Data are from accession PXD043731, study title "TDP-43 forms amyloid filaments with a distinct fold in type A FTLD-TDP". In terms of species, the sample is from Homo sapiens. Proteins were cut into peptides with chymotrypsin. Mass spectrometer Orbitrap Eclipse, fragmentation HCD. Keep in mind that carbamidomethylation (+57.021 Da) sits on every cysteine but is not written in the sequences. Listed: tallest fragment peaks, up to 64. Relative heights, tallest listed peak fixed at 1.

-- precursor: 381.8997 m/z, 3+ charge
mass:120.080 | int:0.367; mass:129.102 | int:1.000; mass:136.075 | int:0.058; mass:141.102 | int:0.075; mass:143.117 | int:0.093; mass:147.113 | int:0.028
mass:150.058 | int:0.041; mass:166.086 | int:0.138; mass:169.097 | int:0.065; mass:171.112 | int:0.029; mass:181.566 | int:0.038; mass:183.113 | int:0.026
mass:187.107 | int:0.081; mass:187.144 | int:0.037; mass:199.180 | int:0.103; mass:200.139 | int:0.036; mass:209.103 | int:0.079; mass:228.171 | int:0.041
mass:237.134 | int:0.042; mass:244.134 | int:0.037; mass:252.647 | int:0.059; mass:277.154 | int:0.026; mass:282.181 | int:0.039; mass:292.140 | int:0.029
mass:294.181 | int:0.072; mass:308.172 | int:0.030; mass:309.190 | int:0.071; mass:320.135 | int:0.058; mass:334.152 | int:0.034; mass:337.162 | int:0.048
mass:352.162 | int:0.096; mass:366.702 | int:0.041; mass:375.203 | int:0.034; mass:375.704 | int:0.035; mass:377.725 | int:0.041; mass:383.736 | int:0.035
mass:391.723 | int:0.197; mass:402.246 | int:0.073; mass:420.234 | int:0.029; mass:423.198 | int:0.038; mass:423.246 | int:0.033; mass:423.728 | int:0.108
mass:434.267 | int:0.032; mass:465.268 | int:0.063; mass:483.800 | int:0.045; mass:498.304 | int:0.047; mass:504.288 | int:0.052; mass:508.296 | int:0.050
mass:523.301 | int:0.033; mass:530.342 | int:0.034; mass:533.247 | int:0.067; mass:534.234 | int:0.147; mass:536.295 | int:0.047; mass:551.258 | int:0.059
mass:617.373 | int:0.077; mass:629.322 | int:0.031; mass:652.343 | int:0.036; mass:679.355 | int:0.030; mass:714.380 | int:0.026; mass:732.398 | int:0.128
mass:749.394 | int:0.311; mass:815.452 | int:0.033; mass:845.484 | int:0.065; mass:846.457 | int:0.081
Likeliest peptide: KGLLDSKRNL
Confidence: 99%
Modified residues: none | Molecular formula: C49H90N16O15 | Error: +0.1 ppm | Matched intensity: 15% | Backbone bonds with an ion: 6 of 9 | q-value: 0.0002 | Protein: Rho GTPase-activating protein 35 (ARHGAP35, Q9NRY4)
Labelled peaks:
mass:120.080 | int:0.367 | annotation:none; mass:129.102 | int:1.000 | annotation:none; mass:136.075 | int:0.058 | annotation:none; mass:141.102 | int:0.075 | annotation:b3-H2O(2+); mass:143.117 | int:0.093 | annotation:none; mass:147.113 | int:0.028 | annotation:none
mass:150.058 | int:0.041 | annotation:none; mass:166.086 | int:0.138 | annotation:none; mass:169.097 | int:0.065 | annotation:b2-NH3; mass:171.112 | int:0.029 | annotation:none; mass:181.566 | int:0.038 | annotation:none; mass:183.113 | int:0.026 | annotation:none
mass:187.107 | int:0.081 | annotation:none; mass:187.144 | int:0.037 | annotation:none; mass:199.180 | int:0.103 | annotation:none; mass:200.139 | int:0.036 | annotation:none; mass:209.103 | int:0.079 | annotation:none; mass:228.171 | int:0.041 | annotation:none
mass:237.134 | int:0.042 | annotation:none; mass:244.134 | int:0.037 | annotation:none; mass:252.647 | int:0.059 | annotation:none; mass:277.154 | int:0.026 | annotation:none; mass:282.181 | int:0.039 | annotation:b3-NH3; mass:292.140 | int:0.029 | annotation:none
mass:294.181 | int:0.072 | annotation:none; mass:308.172 | int:0.030 | annotation:none; mass:309.190 | int:0.071 | annotation:y5(2+); mass:320.135 | int:0.058 | annotation:none; mass:334.152 | int:0.034 | annotation:none; mass:337.162 | int:0.048 | annotation:none
mass:352.162 | int:0.096 | annotation:none; mass:366.702 | int:0.041 | annotation:y6(2+); mass:375.203 | int:0.034 | annotation:none; mass:375.704 | int:0.035 | annotation:none; mass:377.725 | int:0.041 | annotation:none; mass:383.736 | int:0.035 | annotation:none
mass:391.723 | int:0.197 | annotation:none; mass:402.246 | int:0.073 | annotation:y3; mass:420.234 | int:0.029 | annotation:none; mass:423.198 | int:0.038 | annotation:none; mass:423.246 | int:0.033 | annotation:y7(2+); mass:423.728 | int:0.108 | annotation:none
mass:434.267 | int:0.032 | annotation:none; mass:465.268 | int:0.063 | annotation:none; mass:483.800 | int:0.045 | annotation:none; mass:498.304 | int:0.047 | annotation:none; mass:504.288 | int:0.052 | annotation:none; mass:508.296 | int:0.050 | annotation:y9(2+)
mass:523.301 | int:0.033 | annotation:none; mass:530.342 | int:0.034 | annotation:y4; mass:533.247 | int:0.067 | annotation:none; mass:534.234 | int:0.147 | annotation:none; mass:536.295 | int:0.047 | annotation:none; mass:551.258 | int:0.059 | annotation:none
mass:617.373 | int:0.077 | annotation:y5; mass:629.322 | int:0.031 | annotation:none; mass:652.343 | int:0.036 | annotation:none; mass:679.355 | int:0.030 | annotation:none; mass:714.380 | int:0.026 | annotation:none; mass:732.398 | int:0.128 | annotation:y6
mass:749.394 | int:0.311 | annotation:none; mass:815.452 | int:0.033 | annotation:none; mass:845.484 | int:0.065 | annotation:y7; mass:846.457 | int:0.081 | annotation:none